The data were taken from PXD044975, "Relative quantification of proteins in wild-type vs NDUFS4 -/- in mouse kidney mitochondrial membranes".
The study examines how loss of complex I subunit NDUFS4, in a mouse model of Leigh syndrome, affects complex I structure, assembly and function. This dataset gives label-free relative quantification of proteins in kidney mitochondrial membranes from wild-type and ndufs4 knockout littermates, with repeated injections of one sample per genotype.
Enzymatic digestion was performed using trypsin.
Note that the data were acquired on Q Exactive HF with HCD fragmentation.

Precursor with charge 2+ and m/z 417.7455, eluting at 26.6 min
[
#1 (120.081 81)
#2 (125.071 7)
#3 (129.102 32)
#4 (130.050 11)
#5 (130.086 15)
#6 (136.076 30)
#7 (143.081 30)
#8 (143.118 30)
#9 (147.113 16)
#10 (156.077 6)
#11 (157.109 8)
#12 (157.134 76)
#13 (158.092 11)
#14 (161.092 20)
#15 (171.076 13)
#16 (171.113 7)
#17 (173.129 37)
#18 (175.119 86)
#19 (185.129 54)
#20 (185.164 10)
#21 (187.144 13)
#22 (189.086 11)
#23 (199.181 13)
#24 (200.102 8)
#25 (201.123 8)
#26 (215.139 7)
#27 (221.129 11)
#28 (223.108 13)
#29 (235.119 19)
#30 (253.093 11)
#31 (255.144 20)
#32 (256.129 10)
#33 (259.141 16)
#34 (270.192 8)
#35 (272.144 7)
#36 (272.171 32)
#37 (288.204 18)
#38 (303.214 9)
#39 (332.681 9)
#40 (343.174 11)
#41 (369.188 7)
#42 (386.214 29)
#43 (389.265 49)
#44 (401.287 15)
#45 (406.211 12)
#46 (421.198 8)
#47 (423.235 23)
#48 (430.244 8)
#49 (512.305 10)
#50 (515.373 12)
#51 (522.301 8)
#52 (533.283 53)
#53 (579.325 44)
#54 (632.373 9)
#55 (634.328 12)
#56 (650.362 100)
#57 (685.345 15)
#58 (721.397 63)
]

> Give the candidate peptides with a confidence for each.
LAAGVFTR
Chance of being right: 0.99

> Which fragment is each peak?
175.119 is y(1) | 423.235 is y(3) | 522.301 is y(4) | 579.325 is y(5) | 650.362 is y(6) | 721.397 is y(7) | 185.129 is b(2) | 157.109 is y(1)-H2O | 158.092 is y(1)-NH3 | 259.141 is y(2)-NH3 | 406.211 is y(3)-NH3 | 157.134 is a(2) | 143.081 is int AA | 200.102 is int AAG | 120.081 is immonium F

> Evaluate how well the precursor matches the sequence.
The calculated m/z equals 417.7452; accordingly, the error equals +0.6 ppm.

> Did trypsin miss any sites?
Zero.

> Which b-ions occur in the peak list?
b2.

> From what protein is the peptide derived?
4-trimethylaminobutyraldehyde dehydrogenase (Aldh9a1, Q9JLJ2), residues 419 to 426.